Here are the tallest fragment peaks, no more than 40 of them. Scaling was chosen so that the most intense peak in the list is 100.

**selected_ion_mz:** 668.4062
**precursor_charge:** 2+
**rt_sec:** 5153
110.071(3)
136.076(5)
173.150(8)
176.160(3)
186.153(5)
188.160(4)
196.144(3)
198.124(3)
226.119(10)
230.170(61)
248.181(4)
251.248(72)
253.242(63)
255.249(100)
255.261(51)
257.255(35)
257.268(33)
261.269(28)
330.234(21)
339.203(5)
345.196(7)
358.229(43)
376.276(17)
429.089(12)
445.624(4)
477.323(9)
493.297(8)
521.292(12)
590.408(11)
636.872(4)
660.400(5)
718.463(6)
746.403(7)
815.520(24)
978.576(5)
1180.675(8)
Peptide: [TMT6plex]-QYPQLTK[TMT6plex], probability 99%
Modifications: a TMT 6/10/11-plex tag on the N-terminus and a TMT 6/10/11-plex tag on K7 | Elemental formula: C56[13C]8H104N12[15N]2O16 | Calculated mass: 1334.7964 Da | Error: +1.1 ppm | Cleavages seen: 6 of 6 | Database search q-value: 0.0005 | Protein: NADH dehydrogenase [ubiquinone] 1 beta subcomplex subunit 2, mitochondrial (A0A3Q2GP45) | Protein's organism: Cyprinodon variegatus
Ion assignments: {"136.076": "imm Y", "230.170": "tag ion", "330.234": "a_1", "339.203": "int. PQL", "358.229": "b_1", "376.276": "y_1", "477.323": "y_2", "493.297": "a_2", "521.292": "b_2", "590.408": "y_3", "718.463": "y_4", "746.403": "b_4", "815.520": "y_5", "978.576": "y_6"}

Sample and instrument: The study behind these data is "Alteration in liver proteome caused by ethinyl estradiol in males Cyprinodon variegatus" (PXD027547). organism=Cyprinodon variegatus. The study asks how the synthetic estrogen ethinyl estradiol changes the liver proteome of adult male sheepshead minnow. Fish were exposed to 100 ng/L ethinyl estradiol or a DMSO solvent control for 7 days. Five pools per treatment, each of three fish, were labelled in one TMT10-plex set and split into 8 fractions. Sample conditions: run type: fraction series; material: liver; sex: male; TMT mix: 5 ethinyl estradiol 100 ng/L pools and 5 solvent control (DMSO) pools; time: 7 days exposure. Digestion was done with trypsin. The instrument was LTQ Orbitrap Elite.